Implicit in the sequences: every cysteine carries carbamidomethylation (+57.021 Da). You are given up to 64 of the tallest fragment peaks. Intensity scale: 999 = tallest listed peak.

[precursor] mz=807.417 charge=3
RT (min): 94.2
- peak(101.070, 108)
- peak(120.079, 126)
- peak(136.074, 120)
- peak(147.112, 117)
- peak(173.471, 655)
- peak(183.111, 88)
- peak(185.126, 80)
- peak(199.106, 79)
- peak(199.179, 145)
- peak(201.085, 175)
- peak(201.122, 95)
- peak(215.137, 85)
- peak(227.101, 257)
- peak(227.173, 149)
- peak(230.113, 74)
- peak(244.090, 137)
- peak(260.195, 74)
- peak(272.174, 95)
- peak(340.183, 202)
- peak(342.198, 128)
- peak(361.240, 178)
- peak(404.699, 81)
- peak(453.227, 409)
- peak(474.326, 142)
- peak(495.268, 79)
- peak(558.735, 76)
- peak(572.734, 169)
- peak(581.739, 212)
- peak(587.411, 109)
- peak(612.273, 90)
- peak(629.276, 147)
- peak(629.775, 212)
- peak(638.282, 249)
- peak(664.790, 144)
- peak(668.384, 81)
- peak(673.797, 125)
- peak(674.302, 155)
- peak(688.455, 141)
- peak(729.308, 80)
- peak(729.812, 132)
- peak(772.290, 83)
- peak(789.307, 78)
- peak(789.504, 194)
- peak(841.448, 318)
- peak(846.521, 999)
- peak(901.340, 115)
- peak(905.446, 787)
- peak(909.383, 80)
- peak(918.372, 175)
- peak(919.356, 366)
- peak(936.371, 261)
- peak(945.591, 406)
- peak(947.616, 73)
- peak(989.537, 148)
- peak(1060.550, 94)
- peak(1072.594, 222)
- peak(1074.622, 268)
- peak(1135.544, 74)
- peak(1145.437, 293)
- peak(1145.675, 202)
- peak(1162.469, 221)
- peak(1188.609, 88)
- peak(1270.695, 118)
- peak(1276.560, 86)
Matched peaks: y1 +K 147.11; y2 +I 260.20; y3 +T 361.24; y4 +L 474.33; y5 +L 587.41; y6 +T 688.46; y7 +T 789.50; y8 +G 846.52; y9 +V 945.59; y10 +E 1074.62; y11 +A 1145.68; b2 +QD 244.09; b7 789.31; b8 +F 936.37; b10 +PE 1162.47; b10++ 581.74; b11++ +L 638.28; b12++ +A 673.80; b7-NH3 772.29; b8-H2O 918.37; b8-NH3 919.36; b10-NH3 1145.44; b10-H2O++ 572.73; b11-H2O++ 629.28; b11-NH3++ 629.78; b12-H2O++ 664.79; b13-H2O++ 729.31; b13-NH3++ 729.81; a1 101.07; int LA 185.13; int PE-CO 199.11; int AE 201.09; int TL 215.14; int PE 227.10; int PEL 340.18; F immonium 120.08; Y immonium 136.07; b12++ 13C 674.30
Putative peptide: QDYGTHSFPELAEVGTTLLTIK
How sure: 0.99
Lower-ranked matches: none close
Modified residues: none
Formula: C109H170N26O36
Source protein: Cadherin-17-like protein (ROHU_005002, A0A498NEK9)
Observed mass: 2419.229 Da
Residues the ladder does not order: Q1-D2, Y3-S7, P9-E10
Another precursor seems to contribute: LLDFGSLSNLQVTQPPVGM[+15.9949]NFK [z=3] - b2 227.17; b3 342.20; y5 612.27; y8 905.45; b11 1188.61

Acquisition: The analysed material came from Labeo rohita. Proteomic comparison of intestine tissue of Labeo rohita (rohu) infected with Aeromonas hydrophila versus PBS-injected controls, sampled 48 hours after challenge. Label-free discovery proteomics on four pooled samples per group, with targeted SRM validation. Sample conditions: material: intestine tissue; treatment: vehicle (PBS injection); time: 48 hours post infection. The proteins underwent trypsin digestion. Tandem mass spectra were obtained on Orbitrap Fusion by means of HCD fragmentation.